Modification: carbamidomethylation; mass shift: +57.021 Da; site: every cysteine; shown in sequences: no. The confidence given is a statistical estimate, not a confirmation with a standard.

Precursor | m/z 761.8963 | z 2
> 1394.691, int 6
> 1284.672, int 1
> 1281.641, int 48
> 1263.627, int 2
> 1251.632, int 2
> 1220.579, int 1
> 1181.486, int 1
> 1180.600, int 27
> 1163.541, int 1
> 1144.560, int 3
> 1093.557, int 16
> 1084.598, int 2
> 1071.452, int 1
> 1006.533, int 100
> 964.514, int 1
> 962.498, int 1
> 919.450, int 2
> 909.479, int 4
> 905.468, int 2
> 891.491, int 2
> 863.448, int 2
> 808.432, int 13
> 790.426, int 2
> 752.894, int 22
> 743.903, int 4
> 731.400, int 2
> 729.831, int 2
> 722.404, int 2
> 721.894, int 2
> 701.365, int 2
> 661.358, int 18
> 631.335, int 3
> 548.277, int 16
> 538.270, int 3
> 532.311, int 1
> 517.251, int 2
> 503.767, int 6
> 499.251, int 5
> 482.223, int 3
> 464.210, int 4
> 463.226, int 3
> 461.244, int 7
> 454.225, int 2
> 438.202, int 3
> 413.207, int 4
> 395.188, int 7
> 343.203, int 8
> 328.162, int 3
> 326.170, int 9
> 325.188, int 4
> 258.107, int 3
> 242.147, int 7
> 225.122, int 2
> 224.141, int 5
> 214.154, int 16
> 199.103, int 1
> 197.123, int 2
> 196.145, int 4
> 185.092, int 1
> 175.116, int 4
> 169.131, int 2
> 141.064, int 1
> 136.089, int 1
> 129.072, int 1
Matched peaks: 175.12 (y(1) +R) | 461.24 (y(5)) | 548.28 (y(6) +S) | 661.36 (y(7) +I) | 808.43 (y(8) +F) | 909.48 (y(9) +T) | 1006.53 (y(10) +P) | 503.77 (y(10)^2) | 1093.56 (y(11) +S) | 1180.60 (y(12) +S) | 1281.64 (y(13) +T) | 242.15 (b(2) +QL) | 343.20 (b(3) +T) | 790.43 (y(8)-H2O) | 538.27 (y(11)-H2O^2) | 1263.63 (y(13)-H2O) | 224.14 (b(2)-H2O) | 225.12 (b(2)-NH3) | 325.19 (b(3)-H2O) | 326.17 (b(3)-NH3) | 413.21 (b(4)-NH3) | 499.25 (b(5)-H2O) | 214.15 (a(2)) | 752.89 (parent-H2O^2) | 185.09 (SP internal)
Proposed peptide: QLTSSPTFISGGATR
ID confidence: 99%
Lower-ranked matches: none in contention
Molecular formula: C65H107N19O23
Precursor mass error: -0.4 ppm
Precursor neutral mass: 1521.778 Da
Order taken from the database: Q1-L2, G11-T14

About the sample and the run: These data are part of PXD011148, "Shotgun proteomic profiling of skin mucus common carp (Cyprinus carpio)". The sample material stems from Cyprinus carpio. The sample: material: skin mucus; treatment: Ichthyophthirius multifiliis exposure by cohabitation; time: 1 day post-exposure; group: exposed 1 day. Digestion protease: trypsin. Measured on TripleTOF 5600.